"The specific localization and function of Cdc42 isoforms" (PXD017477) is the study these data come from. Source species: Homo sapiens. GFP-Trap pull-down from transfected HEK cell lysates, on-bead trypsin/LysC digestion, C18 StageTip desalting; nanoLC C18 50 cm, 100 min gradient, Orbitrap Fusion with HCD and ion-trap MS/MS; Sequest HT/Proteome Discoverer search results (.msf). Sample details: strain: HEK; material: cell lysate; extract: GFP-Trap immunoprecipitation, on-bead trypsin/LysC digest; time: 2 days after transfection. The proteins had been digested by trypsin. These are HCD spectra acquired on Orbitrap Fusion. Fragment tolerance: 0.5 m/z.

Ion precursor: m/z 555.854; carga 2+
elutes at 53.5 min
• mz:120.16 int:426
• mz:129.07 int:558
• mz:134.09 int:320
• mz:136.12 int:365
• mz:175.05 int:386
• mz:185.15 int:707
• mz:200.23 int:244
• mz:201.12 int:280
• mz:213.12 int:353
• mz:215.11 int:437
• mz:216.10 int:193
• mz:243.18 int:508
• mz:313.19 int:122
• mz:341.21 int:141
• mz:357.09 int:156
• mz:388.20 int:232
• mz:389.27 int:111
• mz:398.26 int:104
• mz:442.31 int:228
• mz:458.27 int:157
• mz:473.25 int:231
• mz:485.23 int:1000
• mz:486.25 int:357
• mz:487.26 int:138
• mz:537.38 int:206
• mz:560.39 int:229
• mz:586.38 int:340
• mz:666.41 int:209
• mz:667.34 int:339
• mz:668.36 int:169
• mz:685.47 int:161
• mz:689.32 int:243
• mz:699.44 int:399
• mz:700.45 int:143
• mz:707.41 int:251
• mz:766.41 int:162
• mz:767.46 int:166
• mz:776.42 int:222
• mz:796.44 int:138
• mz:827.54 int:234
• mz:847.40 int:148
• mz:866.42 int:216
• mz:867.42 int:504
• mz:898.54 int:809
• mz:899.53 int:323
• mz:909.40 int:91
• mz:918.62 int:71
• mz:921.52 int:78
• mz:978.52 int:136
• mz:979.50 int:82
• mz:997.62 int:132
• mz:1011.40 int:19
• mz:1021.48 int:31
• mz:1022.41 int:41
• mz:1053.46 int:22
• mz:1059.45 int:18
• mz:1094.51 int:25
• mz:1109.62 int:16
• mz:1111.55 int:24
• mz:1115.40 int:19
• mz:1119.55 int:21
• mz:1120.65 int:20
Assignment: IVAQLLIQGR [very high]
Mods: none
Matched intensity: 32%
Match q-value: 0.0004
Protein: HSPB1-associated protein 1 (HSPBAP1, Q96EW2)
Protein's organism: Homo sapiens
Stretches of unproven order: I7-G9
Matched peaks: y8 = 898.54, a2 = 185.15, y2-NH3 = 215.11, y6 = 699.44, y1 = 175.05, b2 = 213.12, y5 = 586.38, y8+i = 899.53, y7 = 827.54, y4 = 473.25, y6+i = 700.45, y9 = 997.62, b9-H2O = 918.62